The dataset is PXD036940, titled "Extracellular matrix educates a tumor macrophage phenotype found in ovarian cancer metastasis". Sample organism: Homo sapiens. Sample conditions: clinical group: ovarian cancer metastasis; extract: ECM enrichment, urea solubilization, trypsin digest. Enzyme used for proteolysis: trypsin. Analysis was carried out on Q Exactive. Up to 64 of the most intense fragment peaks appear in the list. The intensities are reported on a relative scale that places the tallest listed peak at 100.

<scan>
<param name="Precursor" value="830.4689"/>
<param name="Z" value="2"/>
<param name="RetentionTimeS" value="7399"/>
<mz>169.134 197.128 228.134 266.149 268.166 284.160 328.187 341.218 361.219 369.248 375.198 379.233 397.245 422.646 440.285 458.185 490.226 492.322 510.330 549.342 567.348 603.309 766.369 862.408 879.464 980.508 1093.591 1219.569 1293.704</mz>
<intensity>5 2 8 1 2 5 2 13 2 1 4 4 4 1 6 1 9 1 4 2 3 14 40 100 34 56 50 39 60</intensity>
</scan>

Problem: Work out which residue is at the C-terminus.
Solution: Lysine (K).

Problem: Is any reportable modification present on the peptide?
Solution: None.

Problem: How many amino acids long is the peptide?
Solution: Residue count: 15.

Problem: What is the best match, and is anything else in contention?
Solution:
  GLPVSLLTLYLDNNK - 0.99

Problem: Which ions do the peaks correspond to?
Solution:
| m/z | ion |
|---|---|
| 1293.704 | y11 |
| 980.508 | y8 |
| 1093.591 | y9 |
| 766.369 | y6 |
| 879.464 | y7 |
| 603.309 | y5 |
| 490.226 | y4 |
| 169.134 | int. PV-CO |
| 284.160 | int. PVS |
| 375.198 | y3 |
| 397.245 | int. LPVS |
| 510.330 | int. PVSLL |
| 567.348 | b6 |
| 197.128 | int. PV |
| 268.166 | b3 |
| 549.342 | b6-H2O |
| 266.149 | int. PVS-H2O |

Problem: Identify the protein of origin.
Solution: Lumican (LUM, P51884), residues 202 to 216.

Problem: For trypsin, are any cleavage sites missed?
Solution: There are none.

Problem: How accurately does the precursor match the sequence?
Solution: The error is -0.6 ppm relative to the theoretical m/z of 830.4694.